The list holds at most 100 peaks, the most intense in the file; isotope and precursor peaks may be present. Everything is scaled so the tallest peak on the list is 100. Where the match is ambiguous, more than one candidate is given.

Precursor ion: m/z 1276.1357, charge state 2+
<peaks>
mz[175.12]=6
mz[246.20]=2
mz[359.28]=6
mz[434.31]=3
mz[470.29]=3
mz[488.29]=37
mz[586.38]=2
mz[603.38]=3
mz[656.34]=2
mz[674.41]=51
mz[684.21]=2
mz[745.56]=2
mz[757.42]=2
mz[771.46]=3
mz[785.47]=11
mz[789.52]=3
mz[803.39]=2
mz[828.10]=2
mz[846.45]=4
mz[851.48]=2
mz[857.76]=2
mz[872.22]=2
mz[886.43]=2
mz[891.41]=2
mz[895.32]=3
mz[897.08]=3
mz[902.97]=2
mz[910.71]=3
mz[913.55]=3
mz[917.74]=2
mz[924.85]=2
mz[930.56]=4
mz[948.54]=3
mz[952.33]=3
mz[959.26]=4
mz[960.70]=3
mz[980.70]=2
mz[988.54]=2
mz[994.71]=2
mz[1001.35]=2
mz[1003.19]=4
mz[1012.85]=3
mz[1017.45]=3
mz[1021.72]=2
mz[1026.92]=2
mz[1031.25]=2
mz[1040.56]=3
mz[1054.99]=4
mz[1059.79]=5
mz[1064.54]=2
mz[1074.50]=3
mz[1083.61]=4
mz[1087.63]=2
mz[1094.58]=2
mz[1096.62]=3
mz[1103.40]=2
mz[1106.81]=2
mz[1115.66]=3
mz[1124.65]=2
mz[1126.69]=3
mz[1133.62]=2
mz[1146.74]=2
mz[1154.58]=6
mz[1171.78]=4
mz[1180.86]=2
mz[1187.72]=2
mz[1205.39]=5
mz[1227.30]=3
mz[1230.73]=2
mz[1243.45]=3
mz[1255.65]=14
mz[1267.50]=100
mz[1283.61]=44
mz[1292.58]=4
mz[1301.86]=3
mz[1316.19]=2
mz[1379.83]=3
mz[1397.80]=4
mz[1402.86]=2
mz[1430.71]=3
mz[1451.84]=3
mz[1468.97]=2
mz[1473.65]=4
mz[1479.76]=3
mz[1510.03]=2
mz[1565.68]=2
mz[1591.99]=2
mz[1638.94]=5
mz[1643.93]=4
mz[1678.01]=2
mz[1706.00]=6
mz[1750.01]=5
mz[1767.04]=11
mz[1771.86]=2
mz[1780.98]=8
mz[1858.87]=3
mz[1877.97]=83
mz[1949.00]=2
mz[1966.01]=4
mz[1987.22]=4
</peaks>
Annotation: 175.12 -> y1 +R, 246.20 -> y2 +A, 359.28 -> y3 +I, 488.29 -> y4 +E, 603.38 -> y5 +D, 674.41 -> y6 +A, 789.52 -> y7 +D, 846.45 -> y8 +G, 1171.78 -> y11 +VLL, 1397.80 -> y13 +EP, 1638.94 -> y16 +GIA, 1767.04 -> y17 +Q, 1003.19 -> y19^2 +SE[Cation:Na], 1059.79 -> y20^2 +L, 434.31 -> b4, 785.47 -> b7 +LSE[Cation:Na], 913.55 -> b8 +Q, 1083.61 -> b10 +GI, 1154.58 -> b11 +A, 1283.61 -> b12 +E, 1479.76 -> b14 +PV, 1706.00 -> b16 +LL, 1877.97 -> b18 +GD, 1949.00 -> b19 +A, 470.29 -> y4-H2O, 586.38 -> y5-NH3, 656.34 -> y6-H2O, 771.46 -> y7-H2O, 1379.83 -> y13-H2O, 1750.01 -> y17-NH3, 757.42 -> a7, 1126.69 -> a11, 1255.65 -> a12, 1678.01 -> a16, 1267.50 -> precursor-H2O^2
Suggested sequence: AAYQLSEQGIAEPVLLGDADEIAR with a sodium ion in place of a proton (+21.982 Da) (unlocalised)
Confidence: highly likely, 90%
Precursor neutral mass: 2550.257 Da

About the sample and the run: Sample conditions: run type: fraction series; organism: Candidatus Nanohaloarchaeum antarcticus with Halorubrum lacusprofundi (enrichment co-culture); material: cells (whole cell protein extract); extract: SDS-PAGE gel slice, in-gel trypsin digest; fraction: gel slice 95-175 kDa. Proteins were proteolysed with trypsin. MS instrument: Orbitrap Fusion Lumos. Fragment tolerance: 0.5 m/z.